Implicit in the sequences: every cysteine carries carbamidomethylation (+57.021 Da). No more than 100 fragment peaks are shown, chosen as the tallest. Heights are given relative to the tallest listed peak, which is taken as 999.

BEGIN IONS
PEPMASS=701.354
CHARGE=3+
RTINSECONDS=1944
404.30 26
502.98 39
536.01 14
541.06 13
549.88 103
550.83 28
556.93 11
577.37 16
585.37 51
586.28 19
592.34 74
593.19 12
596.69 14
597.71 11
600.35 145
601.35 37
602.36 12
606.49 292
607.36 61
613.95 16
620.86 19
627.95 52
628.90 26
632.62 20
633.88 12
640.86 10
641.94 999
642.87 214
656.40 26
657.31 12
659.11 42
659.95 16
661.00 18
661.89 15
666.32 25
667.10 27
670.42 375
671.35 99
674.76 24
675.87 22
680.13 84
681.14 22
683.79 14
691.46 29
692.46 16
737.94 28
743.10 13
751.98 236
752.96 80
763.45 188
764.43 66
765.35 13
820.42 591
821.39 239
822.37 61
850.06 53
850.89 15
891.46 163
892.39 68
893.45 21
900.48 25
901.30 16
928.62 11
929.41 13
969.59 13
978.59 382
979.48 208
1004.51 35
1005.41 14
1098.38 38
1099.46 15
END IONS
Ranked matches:
1. GLHDCMVEGVLAGYPVTGVK: 99%
Modifications: only the fixed ones | Elemental formula: C92H148N24O28S2 | Matched intensity: 71% | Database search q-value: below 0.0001 | Organism: Eubacterium limosum | Order not fixed by the main ion series: G1-V10, P15-V16, G18-V19
Fragment matches:
404.30  y4
502.98  y10++
549.88  b10++
600.35  y6
601.35  y6 M+1
606.49  b11++
641.94  b12++
670.42  b13++
751.98  b14++
763.45  y7
764.43  y7 M+1
820.42  y8
821.39  y8 M+1
850.06  b16++
891.46  y9
892.39  y9 M+1
900.48  b17++
978.59  b19++
1004.51  y10
1005.41  y10 M+1
1098.38  b10
1099.46  b10 M+1

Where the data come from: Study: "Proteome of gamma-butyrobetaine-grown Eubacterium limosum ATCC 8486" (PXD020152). The sample material stems from Eubacterium limosum. Digest: trypsin. Data were collected on Orbitrap Fusion. The fragment scans are low resolution (about ±0.5 m/z).